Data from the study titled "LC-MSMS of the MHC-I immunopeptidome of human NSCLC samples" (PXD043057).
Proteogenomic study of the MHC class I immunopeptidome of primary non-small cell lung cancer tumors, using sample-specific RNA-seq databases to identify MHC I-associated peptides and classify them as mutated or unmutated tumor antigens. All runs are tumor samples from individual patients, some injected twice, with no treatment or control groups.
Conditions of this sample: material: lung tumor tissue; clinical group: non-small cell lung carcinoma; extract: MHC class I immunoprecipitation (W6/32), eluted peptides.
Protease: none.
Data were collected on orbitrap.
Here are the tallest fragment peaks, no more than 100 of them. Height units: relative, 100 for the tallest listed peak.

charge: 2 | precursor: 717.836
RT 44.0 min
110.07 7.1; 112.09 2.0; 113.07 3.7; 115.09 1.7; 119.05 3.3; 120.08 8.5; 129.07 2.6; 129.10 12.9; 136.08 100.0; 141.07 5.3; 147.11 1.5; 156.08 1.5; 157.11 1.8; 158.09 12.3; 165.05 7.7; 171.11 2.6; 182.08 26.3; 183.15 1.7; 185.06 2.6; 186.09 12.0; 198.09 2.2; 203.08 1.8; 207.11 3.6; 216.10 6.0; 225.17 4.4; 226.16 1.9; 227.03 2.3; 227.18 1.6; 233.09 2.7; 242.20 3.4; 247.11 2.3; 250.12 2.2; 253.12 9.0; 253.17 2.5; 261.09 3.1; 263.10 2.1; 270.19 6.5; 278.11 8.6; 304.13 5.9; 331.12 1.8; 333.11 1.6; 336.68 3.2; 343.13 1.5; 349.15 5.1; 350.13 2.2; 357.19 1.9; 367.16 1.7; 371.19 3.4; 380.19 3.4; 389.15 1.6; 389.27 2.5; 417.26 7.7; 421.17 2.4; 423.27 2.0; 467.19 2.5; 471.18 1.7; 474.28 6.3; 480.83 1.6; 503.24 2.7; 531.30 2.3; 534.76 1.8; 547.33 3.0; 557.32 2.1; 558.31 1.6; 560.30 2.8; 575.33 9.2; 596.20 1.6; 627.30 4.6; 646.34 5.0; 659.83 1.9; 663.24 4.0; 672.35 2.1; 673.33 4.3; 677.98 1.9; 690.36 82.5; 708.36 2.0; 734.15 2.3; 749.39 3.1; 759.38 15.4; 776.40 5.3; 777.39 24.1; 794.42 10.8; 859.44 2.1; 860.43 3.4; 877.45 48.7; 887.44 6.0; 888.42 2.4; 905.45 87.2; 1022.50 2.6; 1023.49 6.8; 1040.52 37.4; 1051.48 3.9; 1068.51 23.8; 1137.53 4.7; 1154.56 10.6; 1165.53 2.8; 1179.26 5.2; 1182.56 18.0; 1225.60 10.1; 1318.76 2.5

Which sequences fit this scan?
RIFGTDSQYNAY (99%)

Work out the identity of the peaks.
- imm(R-NH3), 112.09
- imm(F), 120.08
- imm(Y), 136.08
- NA-CO internal, 158.09
- y1, 182.08
- NA internal, 186.09
- SQ-H2O internal, 198.09
- SQ internal, 216.10
- a2, 242.20
- YN-CO internal, 250.12
- y2, 253.12
- b2-NH3, 253.17
- b2, 270.19
- YN internal, 278.11
- DSQ internal, 331.12
- b6-H2O++, 336.68
- y3-H2O, 349.15
- y3-NH3, 350.13
- y3, 367.16
- b7-H2O++, 380.19
- a3, 389.27
- b3, 417.26
- FGTD internal, 421.17
- b4, 474.28
- b9++, 534.76
- a5, 547.33
- b5-H2O, 557.32
- b5-NH3, 558.31
- b5, 575.33
- b11++, 627.30
- b6-H2O, 672.35
- b6-NH3, 673.33
- b6, 690.36
- a7, 749.39
- b7-H2O, 759.38
- b7, 777.39
- a8, 877.45
- b8-H2O, 887.44
- b8-NH3, 888.42
- b8, 905.45
- a9, 1040.52
- b9-NH3, 1051.48
- b9, 1068.51
- a10, 1154.56
- b10-NH3, 1165.53
- b10, 1182.56

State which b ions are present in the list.
b2, b3, b4, b5, b6, b7, b8, b9, b10 and b11.

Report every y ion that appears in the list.
y1, y2 and y3.

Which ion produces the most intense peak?
The signal at m/z 136.08 is annotated imm(Y): the immonium ion of tyrosine.

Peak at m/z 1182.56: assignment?
m/z 1182.56 is labelled b10, which refers to the first 10 residues (RIFGTDSQYN), charge 1+.